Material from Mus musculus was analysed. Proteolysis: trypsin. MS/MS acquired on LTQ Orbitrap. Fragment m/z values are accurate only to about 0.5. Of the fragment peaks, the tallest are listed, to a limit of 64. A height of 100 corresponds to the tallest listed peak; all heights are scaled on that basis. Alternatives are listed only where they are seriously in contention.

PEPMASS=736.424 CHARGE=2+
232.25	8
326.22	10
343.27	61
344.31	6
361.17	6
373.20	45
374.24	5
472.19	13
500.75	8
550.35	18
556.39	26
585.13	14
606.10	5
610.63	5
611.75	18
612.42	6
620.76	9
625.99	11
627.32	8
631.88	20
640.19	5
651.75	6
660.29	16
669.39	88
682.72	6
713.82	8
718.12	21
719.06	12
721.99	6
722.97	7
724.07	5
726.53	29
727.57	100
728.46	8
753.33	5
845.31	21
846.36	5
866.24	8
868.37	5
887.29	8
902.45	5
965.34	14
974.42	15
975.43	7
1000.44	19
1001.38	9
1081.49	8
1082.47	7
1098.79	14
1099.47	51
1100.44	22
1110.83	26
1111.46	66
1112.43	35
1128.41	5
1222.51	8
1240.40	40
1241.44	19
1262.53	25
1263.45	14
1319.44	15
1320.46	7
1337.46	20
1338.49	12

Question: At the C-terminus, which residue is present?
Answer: Lysine, symbol K.

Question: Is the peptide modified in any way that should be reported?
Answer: Yes, modified as follows: a heavy SILAC label on K1 and a heavy SILAC label on K12.

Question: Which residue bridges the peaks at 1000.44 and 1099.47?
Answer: A difference of 99.03 is observed; it matches valine (V), residue mass 99.07.

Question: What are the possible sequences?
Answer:
1. K(+6.02)PEHELFLVYGK(+6.02)	99%

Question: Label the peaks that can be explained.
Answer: {"b3": 361.17, "y3": 373.20, "y3 13C": 374.24, "y4": 472.19, "b8^2+": 500.75, "b9^2+": 550.35, "y9^2+": 556.39, "y5": 585.13, "y10-H2O^2+": 611.75, "y10^2+": 620.76, "b5": 627.32, "b10^2+": 631.88, "b11^2+ or y11-H2O^2+": 660.29, "y11^2+": 669.39, "prec-H2O^2+": 727.57, "y7": 845.31, "y7 13C": 846.36, "b7": 887.29, "y8": 974.42, "y8 13C": 975.43, "b8": 1000.44, "b8 13C": 1001.38, "b9-H2O": 1081.49, "b9": 1099.47, "b9 13C": 1100.44, "y9": 1111.46, "y9 13C": 1112.43, "y10-H2O": 1222.51, "y10": 1240.40, "y10 13C": 1241.44, "b10": 1262.53, "b10 13C": 1263.45, "y11": 1337.46, "y11 13C": 1338.49}

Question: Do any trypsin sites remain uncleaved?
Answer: None.

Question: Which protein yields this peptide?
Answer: Prolow-density lipoprotein receptor-related protein 1 (Lrp1, Q91ZX7), residues 522 to 533.

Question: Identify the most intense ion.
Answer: m/z 727.57 represents prec-H2O^2+, namely the whole peptide after loss of water.

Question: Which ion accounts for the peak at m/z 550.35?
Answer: m/z 550.35 represents b9^2+, namely the first 9 residues (KPEHELFLV), charge 2+.